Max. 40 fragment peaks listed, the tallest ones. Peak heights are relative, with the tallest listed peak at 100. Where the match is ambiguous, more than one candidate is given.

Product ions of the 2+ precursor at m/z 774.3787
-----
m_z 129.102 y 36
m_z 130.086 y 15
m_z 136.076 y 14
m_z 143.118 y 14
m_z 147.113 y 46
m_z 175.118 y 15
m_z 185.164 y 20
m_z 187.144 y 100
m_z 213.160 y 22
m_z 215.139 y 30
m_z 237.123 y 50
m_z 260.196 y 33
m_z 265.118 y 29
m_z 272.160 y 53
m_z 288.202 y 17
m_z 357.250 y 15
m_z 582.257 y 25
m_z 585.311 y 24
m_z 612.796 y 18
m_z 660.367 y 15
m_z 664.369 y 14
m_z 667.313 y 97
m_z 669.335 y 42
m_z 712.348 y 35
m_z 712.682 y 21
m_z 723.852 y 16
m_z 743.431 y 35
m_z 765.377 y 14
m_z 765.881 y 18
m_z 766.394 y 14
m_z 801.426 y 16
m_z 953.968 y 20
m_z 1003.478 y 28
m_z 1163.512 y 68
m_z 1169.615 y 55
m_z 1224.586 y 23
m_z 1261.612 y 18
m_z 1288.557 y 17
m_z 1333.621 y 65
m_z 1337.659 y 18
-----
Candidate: TIGIC[Carbamidomethyl]SDHAGFELK
Confidence: 99%
Modifications: carbamidomethylation on C5; Precursor mass error: -1.4 ppm; Bonds covered: 9 of 13; Order taken from the database: S6-D7, A9-E12
Peak identities: 147.113 is y1+ | 260.196 is y2+ | 664.369 is y6+ | 801.426 is y7+ | 1003.478 is y9+ | 1163.512 is y10+ | 582.257 is y10++ | 1333.621 is y12+ | 667.313 is y12++ | 723.852 is y13++ | 215.139 is b2+ | 272.160 is b3+ | 1288.557 is b12+ | 129.102 is y1-H2O+ | 130.086 is y1-NH3+ | 187.144 is a2+ | 765.377 is precursor-H2O++ | 765.881 is precursor-H2O++ isotope

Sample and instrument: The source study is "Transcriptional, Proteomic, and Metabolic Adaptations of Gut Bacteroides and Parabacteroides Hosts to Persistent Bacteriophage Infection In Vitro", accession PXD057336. Peptides were generated by digestion with trypsin. Acquisition: HCD on Orbitrap Exploris 480.